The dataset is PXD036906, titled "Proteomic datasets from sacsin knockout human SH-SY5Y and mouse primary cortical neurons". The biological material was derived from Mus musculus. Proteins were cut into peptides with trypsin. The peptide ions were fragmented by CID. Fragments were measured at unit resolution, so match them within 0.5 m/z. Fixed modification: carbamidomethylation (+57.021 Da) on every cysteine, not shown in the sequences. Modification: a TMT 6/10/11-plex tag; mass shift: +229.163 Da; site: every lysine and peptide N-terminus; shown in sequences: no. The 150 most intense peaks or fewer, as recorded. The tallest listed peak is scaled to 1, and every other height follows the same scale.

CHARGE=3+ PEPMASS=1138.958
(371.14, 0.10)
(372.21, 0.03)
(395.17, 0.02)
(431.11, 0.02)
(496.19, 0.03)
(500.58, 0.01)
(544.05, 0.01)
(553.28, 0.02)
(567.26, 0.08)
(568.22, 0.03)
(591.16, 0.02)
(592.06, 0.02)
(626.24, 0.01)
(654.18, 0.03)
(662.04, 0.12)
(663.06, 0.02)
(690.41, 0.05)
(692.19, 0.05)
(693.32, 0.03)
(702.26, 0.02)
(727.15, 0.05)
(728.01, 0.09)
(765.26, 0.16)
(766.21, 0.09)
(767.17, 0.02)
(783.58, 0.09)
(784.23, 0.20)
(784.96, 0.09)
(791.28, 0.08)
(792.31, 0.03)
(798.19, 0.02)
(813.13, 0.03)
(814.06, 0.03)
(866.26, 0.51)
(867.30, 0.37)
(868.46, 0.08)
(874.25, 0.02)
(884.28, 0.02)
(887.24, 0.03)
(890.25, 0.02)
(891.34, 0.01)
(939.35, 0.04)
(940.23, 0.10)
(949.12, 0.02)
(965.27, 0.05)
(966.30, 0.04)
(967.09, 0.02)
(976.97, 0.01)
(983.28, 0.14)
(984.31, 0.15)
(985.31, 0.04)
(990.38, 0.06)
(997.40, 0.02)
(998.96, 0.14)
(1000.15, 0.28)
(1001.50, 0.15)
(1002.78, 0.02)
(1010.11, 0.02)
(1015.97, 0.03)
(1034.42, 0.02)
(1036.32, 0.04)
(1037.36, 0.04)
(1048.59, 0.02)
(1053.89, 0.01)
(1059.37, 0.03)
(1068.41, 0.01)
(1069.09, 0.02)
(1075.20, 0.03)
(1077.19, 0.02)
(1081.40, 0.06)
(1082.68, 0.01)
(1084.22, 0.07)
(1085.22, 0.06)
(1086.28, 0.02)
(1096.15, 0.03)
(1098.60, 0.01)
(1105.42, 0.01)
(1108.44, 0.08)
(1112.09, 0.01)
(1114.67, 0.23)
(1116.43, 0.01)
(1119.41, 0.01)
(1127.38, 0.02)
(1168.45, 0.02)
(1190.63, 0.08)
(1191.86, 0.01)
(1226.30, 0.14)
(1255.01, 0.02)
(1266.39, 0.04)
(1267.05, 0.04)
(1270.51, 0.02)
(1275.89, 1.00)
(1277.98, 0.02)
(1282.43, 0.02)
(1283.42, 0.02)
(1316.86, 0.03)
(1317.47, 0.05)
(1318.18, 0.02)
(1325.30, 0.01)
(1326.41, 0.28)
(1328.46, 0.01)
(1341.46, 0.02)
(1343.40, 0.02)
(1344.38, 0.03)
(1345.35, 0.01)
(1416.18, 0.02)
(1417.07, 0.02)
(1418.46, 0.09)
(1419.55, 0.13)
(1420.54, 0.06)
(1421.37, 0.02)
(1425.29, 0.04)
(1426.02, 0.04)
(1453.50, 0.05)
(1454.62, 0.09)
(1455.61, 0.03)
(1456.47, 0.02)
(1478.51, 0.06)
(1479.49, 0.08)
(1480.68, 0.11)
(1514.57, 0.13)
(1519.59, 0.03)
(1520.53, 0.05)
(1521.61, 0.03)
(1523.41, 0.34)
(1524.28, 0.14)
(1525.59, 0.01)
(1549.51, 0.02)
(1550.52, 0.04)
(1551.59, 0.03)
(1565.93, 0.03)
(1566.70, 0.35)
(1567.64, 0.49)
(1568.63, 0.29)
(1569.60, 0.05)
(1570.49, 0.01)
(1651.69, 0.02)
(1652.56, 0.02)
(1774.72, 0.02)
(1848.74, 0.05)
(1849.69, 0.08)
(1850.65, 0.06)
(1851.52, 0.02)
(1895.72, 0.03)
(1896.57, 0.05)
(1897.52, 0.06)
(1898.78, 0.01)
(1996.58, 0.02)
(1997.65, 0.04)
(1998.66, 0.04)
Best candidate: AMQAAGQIPATALLPTMTPDGLAVTPTPVPVVG
Probability: 0.90
Molecular formula: C150[13C]4H257N36[15N]O45S2 | Monoisotopic mass: 3413.8505 Da | Explained intensity: 23% | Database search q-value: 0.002 | From protein: Splicing factor U2AF 65 kDa subunit (U2af2, P26369) | Protein's organism: Mus musculus | Precursor neutral mass: 3413.852 Da | Stretches of unproven order: A1-A5, G6-Q7, P9-L13, P15-M17, P19-L22, P26-T27, P28-V29, P30-G33
Ions assigned:
- y4+, 371.14
- y4+ isotope, 372.21
- y6+, 567.26
- y6+ isotope, 568.22
- b5+, 702.26
- y8+, 765.26
- y8+ isotope, 766.21
- y9+, 866.26
- b7+, 887.24
- y10+, 965.27
- y10+ isotope, 966.30
- b8-NH3+, 983.28
- b18++, 998.96
- b8+, 1000.15
- y11+, 1036.32
- y15+, 1418.46
- b13+, 1453.50
- y16+, 1519.59
- b14+, 1566.70
- y19+, 1848.74
- b17+, 1895.72